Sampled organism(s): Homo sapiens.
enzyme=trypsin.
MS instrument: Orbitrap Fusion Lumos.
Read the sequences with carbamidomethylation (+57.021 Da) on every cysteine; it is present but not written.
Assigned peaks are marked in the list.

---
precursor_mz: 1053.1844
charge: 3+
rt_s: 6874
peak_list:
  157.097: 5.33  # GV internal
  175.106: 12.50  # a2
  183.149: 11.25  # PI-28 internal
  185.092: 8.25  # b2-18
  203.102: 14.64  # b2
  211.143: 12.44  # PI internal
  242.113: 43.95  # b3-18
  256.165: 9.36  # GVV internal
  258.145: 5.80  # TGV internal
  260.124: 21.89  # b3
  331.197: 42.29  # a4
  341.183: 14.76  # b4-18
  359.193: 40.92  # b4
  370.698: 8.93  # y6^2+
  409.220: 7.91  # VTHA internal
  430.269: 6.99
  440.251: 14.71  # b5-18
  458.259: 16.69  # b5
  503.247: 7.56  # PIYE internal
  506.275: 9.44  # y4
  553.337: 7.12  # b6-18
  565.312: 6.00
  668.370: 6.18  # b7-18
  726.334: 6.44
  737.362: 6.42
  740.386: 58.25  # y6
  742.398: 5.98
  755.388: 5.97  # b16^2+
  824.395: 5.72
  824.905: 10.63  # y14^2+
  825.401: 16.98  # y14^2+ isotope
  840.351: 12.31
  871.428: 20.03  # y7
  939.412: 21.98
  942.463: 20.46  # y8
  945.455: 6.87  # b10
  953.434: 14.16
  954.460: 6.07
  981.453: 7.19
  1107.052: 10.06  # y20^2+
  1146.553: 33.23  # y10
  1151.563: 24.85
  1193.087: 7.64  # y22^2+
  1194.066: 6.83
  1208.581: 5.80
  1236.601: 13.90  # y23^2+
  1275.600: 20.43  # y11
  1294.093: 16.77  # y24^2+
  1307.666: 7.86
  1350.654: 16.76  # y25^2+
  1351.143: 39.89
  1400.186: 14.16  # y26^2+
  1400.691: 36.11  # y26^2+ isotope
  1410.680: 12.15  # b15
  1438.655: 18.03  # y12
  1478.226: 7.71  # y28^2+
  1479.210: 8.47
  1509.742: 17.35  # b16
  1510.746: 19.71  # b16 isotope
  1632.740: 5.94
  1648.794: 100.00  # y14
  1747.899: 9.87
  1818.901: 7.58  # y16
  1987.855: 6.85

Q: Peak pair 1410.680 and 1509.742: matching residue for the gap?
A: The two peaks differ by 99.062; this matches valine (V), residue mass 99.068.

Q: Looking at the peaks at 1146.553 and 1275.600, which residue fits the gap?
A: The peaks are 129.047 apart, matching glutamate (E) with residue mass 129.043.

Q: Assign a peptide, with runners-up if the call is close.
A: TTGVVLDSGDGVTHAVPIYEGFAMPHSIMR (confidence 0.99)

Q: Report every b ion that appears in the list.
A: b2, b3, b4, b5, b10, b15 and b16.